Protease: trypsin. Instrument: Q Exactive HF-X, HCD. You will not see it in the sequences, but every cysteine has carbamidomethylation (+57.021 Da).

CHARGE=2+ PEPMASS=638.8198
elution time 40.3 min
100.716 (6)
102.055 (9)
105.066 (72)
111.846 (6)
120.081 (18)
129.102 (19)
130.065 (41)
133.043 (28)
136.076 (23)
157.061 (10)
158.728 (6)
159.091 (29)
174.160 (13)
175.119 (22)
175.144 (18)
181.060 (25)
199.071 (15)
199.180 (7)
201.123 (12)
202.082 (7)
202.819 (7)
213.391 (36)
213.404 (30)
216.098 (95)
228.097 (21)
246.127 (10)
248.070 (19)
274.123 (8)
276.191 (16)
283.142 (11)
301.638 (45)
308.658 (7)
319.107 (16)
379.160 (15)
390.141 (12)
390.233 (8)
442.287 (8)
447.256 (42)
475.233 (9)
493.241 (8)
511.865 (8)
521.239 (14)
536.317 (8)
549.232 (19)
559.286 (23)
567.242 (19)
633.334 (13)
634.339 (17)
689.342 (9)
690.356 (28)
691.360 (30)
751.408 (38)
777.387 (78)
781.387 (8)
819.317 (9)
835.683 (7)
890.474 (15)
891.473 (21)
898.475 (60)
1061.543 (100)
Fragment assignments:
y1 175.119
y4 536.317
y6 751.408
y7 898.475
y8 1061.543
b2 216.098
b3 379.160
b2-NH3 199.071
Imm-F 120.081
Imm-Y 136.076
Possible identities:
* SQYFNTFTLR [confident, 99%]
PTMs: none
Chemical formula: C59H85N15O17
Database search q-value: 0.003